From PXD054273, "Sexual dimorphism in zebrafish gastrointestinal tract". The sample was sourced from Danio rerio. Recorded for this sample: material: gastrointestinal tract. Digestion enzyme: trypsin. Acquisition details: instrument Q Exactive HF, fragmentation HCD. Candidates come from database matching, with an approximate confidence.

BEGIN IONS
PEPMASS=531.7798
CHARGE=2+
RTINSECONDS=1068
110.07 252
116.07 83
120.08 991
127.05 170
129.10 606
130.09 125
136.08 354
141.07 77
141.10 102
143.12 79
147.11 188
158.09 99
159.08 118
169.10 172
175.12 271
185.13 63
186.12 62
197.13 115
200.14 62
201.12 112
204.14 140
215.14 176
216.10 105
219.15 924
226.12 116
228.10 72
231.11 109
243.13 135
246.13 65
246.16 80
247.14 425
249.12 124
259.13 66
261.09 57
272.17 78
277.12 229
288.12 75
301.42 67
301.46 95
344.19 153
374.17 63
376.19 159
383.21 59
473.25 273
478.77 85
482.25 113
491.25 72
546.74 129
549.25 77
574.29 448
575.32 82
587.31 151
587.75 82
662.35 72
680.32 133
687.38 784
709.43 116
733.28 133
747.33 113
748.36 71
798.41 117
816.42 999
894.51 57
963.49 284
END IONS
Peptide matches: {"VFETLGPSGR": 0.80}
Assignments:
- y1, 175.12
- y5, 473.25
- y7, 687.38
- y7++, 344.19
- y8, 816.42
- y9, 963.49
- y9++, 482.25
- b2, 247.14
- b3, 376.19
- y1-NH3, 158.09
- y8-H2O, 798.41
- a2, 219.15
- internal-TL-H2O, 197.13
- internal-TL, 215.14
- internal-FE-CO, 249.12
- internal-FE, 277.12
- internal-FETL, 491.25
- imm F, 120.08